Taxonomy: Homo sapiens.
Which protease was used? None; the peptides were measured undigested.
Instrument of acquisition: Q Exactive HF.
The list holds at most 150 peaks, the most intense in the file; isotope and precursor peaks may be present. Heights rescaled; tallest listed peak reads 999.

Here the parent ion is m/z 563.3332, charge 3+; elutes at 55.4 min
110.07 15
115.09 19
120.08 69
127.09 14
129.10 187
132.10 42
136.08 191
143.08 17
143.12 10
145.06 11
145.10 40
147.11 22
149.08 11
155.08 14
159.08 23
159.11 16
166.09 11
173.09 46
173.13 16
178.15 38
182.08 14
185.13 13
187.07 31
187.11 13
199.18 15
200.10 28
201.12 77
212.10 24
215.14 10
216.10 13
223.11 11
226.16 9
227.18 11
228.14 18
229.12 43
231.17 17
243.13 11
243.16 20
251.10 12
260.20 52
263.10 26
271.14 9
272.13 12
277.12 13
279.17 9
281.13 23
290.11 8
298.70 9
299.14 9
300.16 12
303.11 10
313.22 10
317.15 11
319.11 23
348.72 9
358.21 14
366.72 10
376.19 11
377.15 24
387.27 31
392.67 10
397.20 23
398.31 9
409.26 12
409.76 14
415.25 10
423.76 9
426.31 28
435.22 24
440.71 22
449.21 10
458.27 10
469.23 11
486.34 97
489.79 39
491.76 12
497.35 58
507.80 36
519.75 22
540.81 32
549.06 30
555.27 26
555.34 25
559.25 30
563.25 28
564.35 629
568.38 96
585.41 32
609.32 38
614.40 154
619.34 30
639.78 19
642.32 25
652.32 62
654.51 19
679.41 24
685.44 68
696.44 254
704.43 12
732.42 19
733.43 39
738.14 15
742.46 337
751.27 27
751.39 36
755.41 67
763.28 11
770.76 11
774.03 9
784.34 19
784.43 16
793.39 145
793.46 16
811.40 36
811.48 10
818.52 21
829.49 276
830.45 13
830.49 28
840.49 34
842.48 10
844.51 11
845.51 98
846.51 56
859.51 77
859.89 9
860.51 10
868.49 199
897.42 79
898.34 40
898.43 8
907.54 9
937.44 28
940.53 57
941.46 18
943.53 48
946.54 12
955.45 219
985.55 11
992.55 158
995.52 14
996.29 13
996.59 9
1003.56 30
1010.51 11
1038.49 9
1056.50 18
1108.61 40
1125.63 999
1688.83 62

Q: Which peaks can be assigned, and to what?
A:
ion	m/z
y1	132.10
Y immonium	136.08
int(SGA)	216.10
y2	231.17
int(AAQ)	271.14
b3	313.22
b7²⁺	348.72
y3	387.27
a4	398.31
y8²⁺	415.25
b4	426.31
y4	486.34
b5	497.35
b6	568.38
y5	614.40
b7-NH3	679.41
y6	685.44
b7	696.44
y7	742.46
y8-H2O	811.48
y8	829.49
y8 M+1	830.49
b8-NH3	842.48
b8	859.51
b8 M+1	860.51
b9	946.54
b10-H2O	985.55
y9	992.55
b10	1003.56

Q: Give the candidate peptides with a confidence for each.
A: KALIAAQYSGAQVRVL
Probability correct: 0.99

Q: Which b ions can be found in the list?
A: b3, b4, b5, b6, b7, b8, b9 and b10.

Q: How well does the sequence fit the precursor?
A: The theoretical m/z is 563.3333, which gives an error of -0.2 ppm.